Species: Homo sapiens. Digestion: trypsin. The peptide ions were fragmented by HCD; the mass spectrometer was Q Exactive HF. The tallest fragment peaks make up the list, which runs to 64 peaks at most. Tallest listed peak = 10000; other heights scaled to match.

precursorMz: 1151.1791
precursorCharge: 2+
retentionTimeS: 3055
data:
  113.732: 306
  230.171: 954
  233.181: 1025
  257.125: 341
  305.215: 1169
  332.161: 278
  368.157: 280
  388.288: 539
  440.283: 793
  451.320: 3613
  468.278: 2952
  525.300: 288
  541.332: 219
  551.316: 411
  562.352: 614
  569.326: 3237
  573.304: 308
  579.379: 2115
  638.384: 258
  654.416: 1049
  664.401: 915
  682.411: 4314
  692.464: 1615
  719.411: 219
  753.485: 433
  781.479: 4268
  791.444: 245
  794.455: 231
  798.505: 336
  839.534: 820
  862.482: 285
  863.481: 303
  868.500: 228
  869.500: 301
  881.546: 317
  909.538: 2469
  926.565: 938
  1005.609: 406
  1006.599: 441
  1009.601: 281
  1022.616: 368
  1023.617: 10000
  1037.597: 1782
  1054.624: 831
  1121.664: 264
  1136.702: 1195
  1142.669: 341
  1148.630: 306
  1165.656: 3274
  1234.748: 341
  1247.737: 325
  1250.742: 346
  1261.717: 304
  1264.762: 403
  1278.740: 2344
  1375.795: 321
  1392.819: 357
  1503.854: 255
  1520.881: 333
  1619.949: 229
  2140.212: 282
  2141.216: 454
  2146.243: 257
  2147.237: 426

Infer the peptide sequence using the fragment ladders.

The precursor at m/z 1151.1791, charge 2+, has a neutral mass of 2300.344 Da.

With water plus a proton (19.018) as the starting point, the y ladder from the C-terminus reads:
y1 451.320: +432.302 = K(+304.21)
y2 579.379: +128.059 = Q
y3 692.464: +113.085 = L/I
y4 839.534: +147.070 = F
y5 926.565: +87.031 = S
y6 1023.617: +97.052 = P
y7 1136.702: +113.085 = L/I
y8 1264.762: +128.060 = Q
y9 1392.819: +128.057 = Q
y10 1520.881: +128.062 = Q
y11 1619.949: +99.068 = V
Beyond the last y ion, up to the whole peptide (MH+): 681.40 = an unassigned stretch

The b ions, taken from the N-terminus, build up from a proton (1.007):
b1 468.278: +467.271 = Y with the terminal +304.21
b2 569.326: +101.048 = T
b3 682.411: +113.085 = L/I
b4 781.479: +99.068 = V
b5 909.538: +128.059 = Q
b6 1037.597: +128.059 = Q
b7 1165.656: +128.059 = Q
b8 1278.740: +113.084 = L/I
b9 1375.795: +97.055 = P

The matching peptide is (tmtpro)-YTIVQQQIPSFLQK(tmtpro); 2300.339 Da is its calculated mass. The masses do not tell L from I, so that choice is not read from the ladders.

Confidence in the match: 0.99
Annotation:
257.125: QQ internal
305.215: intact tag
332.161: PSF internal
440.283: a(1)
451.320: y(1)
468.278: b(1)
541.332: a(2)
551.316: b(2)-H2O
562.352: y(2)-NH3
569.326: b(2)
573.304: PSFLQ internal
579.379: y(2)
654.416: a(3)
664.401: b(3)-H2O
682.411: b(3)
692.464: y(3)
753.485: a(4)
781.479: b(4)
839.534: y(4)
881.546: a(5)
909.538: b(5)
926.565: y(5)
1005.609: y(6)-H2O
1006.599: y(6)-NH3
1009.601: a(6)
1023.617: y(6)
1037.597: b(6)
1136.702: y(7)
1142.669: p-NH3++
1148.630: b(7)-NH3
1165.656: b(7)
1247.737: y(8)-NH3
1250.742: a(8)
1261.717: b(8)-NH3
1264.762: y(8)
1278.740: b(8)
1375.795: b(9)
1392.819: y(9)
1503.854: y(10)-NH3
1520.881: y(10)
1619.949: y(11)